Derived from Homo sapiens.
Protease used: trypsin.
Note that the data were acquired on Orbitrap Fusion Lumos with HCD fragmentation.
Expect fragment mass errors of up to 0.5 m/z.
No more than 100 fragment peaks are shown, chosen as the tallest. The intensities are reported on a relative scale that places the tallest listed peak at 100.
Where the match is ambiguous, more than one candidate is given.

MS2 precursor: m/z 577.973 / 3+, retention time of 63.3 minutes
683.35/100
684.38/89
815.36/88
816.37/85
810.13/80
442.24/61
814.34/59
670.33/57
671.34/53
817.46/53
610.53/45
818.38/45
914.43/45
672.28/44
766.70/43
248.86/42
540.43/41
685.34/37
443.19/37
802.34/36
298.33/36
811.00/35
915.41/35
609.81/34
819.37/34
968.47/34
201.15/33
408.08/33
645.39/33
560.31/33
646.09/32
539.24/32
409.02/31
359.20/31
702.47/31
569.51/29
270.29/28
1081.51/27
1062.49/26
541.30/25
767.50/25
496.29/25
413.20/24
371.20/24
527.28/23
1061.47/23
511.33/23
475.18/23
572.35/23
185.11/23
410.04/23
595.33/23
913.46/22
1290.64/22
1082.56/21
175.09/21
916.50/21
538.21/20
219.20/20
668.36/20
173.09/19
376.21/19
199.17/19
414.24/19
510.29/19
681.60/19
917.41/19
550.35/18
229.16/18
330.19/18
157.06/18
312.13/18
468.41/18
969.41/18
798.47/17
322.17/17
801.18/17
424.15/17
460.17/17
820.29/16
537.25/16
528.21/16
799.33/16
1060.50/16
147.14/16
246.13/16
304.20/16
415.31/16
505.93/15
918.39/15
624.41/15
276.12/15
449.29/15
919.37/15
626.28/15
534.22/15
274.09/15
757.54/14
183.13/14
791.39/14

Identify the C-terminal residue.
Arginine (R).

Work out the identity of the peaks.
175.09: y1 +R; 246.13: y2 +A; 359.20: y3 +L; 496.29: y4 +H; 595.33: y5 +V; 298.33: y5++; 968.47: y8 +EED; 1081.51: y9 +L; 609.81: y10++ +H; 645.39: y11++ +A; 468.41: y12+++ +L; 766.70: y13++ +E; 810.13: y14++ +S; 540.43: y14+++; 201.15: b2 +LS; 330.19: b3 +E; 569.51: b10++; 157.06: y1-H2O; 229.16: y2-NH3; 183.13: b2-H2O; 312.13: b3-H2O; 173.09: a2; 572.35: precursor-H2O+++; 969.41: y8 iso1; 1082.56: y9 iso1

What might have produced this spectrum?
LSELAHLEEDVHLAR [0.99]

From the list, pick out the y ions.
y1, y2, y3, y4, y5, y8, y9, y10, y11, y12, y13 and y14.